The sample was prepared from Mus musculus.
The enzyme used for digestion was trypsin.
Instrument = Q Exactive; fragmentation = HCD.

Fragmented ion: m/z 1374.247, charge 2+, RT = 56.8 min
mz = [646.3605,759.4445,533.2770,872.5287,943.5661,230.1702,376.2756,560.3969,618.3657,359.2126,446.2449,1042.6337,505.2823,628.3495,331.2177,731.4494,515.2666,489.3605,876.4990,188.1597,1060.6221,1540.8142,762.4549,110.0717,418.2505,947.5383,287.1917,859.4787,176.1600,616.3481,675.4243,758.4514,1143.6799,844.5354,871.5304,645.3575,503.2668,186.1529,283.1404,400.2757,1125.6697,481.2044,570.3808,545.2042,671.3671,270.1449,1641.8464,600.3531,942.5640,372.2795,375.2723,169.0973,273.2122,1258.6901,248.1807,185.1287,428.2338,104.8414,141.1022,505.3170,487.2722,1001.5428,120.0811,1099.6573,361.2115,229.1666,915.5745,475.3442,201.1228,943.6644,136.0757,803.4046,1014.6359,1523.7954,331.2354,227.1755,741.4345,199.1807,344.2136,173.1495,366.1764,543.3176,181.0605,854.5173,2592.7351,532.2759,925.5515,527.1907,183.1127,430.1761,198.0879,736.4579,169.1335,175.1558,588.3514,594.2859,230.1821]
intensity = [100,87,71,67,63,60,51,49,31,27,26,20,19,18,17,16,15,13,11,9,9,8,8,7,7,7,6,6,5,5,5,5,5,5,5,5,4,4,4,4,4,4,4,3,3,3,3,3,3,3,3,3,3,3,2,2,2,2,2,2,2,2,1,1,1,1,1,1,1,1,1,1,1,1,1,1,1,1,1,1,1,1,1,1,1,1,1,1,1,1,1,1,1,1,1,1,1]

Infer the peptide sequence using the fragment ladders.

Charge 2+ and m/z 1374.247 put the neutral mass of the precursor at 2746.479 Da.

Starting from water plus a proton (19.018), the y series reads from the C-terminus:
y1 376.2756: +357.2578 = K(+229.16)
y2 489.3605: +113.0849 = L/I
y3 560.3969: +71.0364 = A
y4 675.4243: +115.0274 = D
y5 762.4549: +87.0306 = S
y6 876.4990: +114.0441 = N
y7 947.5383: +71.0393 = A
y8 1060.6221: +113.0838 = L/I
From the last y ion to the intact peptide (MH+): 1686.86 = a gap of unknown composition

b series (read from the N-terminus; start 1.007, a proton):
b1 359.2126: +358.2053 = E with the terminal +229.16
b2 446.2449: +87.0323 = S
b3 533.2770: +87.0321 = S
b4 646.3605: +113.0835 = L/I
b5 759.4445: +113.0840 = L/I
b6 872.5287: +113.0842 = L/I
b7 943.5661: +71.0374 = A
b8 1042.6337: +99.0676 = V
b9 1143.6799: +101.0462 = T

Joining the ladders at b 1143.6799 and y 1060.6221: 544.19 = a gap of unknown composition

That gives (+229.16)-ESSLLLAVT[gap 544.19]LANSDALK(+229.16); these steps do not settle the rest. Mass does not tell L from I, so L stands for either.

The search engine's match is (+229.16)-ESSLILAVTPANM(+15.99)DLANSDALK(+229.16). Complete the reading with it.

Gap 544.19 -> PANM(+15.99)D (544.195)
Its calculated mass is 2746.483 Da, and the precursor gives 2746.479.

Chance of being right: 99%
Peak identities:
internal-PA-CO	141.1022
internal-PA	169.0973
internal-SL-H2O	183.1127
internal-LA	185.1287
internal-LI-CO	199.1807
internal-SL	201.1228
internal-LI	227.1755
whole tag	230.1702
internal-TPA	270.1449
internal-PAN	283.1404
a1	331.2177
b1	359.2126
y1	376.2756
a2	418.2505
b2-H2O	428.2338
internal-PANM(+15.99)	430.1761
b2	446.2449
y2	489.3605
a3	505.2823
b3-H2O	515.2666
b3	533.2770
internal-PANM(+15.99)D	545.2042
y3	560.3969
a4	618.3657
b4-H2O	628.3495
b4	646.3605
y4	675.4243
a5	731.4494
b5-H2O	741.4345
b5	759.4445
y5	762.4549
a6	844.5354
b6-H2O	854.5173
y6-NH3	859.4787
b6	872.5287
y6	876.4990
a7	915.5745
b7-H2O	925.5515
b7	943.5661
y7	947.5383
a8	1014.6359
b8	1042.6337
y8	1060.6221
b9-H2O	1125.6697
b9	1143.6799
y10-CH4SO	1258.6901
y13-CH4SO	1540.8142